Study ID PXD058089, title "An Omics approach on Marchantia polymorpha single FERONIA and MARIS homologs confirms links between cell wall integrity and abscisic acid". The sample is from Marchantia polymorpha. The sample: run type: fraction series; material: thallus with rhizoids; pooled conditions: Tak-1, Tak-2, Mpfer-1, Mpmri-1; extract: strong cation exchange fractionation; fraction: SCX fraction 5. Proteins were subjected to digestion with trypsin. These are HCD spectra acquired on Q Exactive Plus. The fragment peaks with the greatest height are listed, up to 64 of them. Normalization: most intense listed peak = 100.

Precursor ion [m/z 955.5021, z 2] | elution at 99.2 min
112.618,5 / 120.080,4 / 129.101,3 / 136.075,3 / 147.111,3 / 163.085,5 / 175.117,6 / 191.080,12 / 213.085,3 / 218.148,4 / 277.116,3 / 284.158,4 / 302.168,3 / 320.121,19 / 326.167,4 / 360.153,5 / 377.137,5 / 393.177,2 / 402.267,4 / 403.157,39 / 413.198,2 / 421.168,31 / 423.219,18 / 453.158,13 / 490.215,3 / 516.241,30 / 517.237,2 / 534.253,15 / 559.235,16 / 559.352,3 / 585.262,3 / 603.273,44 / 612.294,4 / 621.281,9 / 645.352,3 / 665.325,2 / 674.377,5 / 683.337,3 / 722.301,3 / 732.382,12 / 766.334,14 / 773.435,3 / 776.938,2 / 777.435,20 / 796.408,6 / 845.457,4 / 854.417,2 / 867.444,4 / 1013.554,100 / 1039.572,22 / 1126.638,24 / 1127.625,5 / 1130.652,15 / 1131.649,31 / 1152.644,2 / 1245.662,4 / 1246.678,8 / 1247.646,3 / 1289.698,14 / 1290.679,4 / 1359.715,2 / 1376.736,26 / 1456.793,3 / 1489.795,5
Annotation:
| m/z | ion |
|---|---|
| 147.11 | y1 |
| 218.15 | y2 |
| 402.27 | y4 |
| 645.35 | y6 |
| 732.38 | y7 |
| 845.46 | y8 |
| 1013.55 | y10 |
| 1126.64 | y11 |
| 1289.70 | y12 |
| 1376.74 | y13 |
| 191.08 | b1 |
| 320.12 | b2 |
| 421.17 | b3 |
| 534.25 | b4 |
| 621.28 | b5 |
| 129.10 | y1-H2O |
| 1359.72 | y13-NH3 |
| 403.16 | b3-H2O |
| 516.24 | b4-H2O |
| 603.27 | b5-H2O |
| 766.33 | b6-H2O |
| 163.09 | a1 |
| 393.18 | a3 |
| 284.16 | int TLS-H2O |
| 302.17 | int TLS |
| 612.29 | int PALSQD |
| 120.08 | immonium F |
| 136.08 | immonium Y |
Possible sequences:
1. (carb)-FETLSYLPALSQDALAK	90%
Mods: carbamylation on the N-terminus; Calculated monoisotopic mass: 1908.9833 Da; Precursor mass error: +3.3 ppm; Bond coverage: 13 of 16; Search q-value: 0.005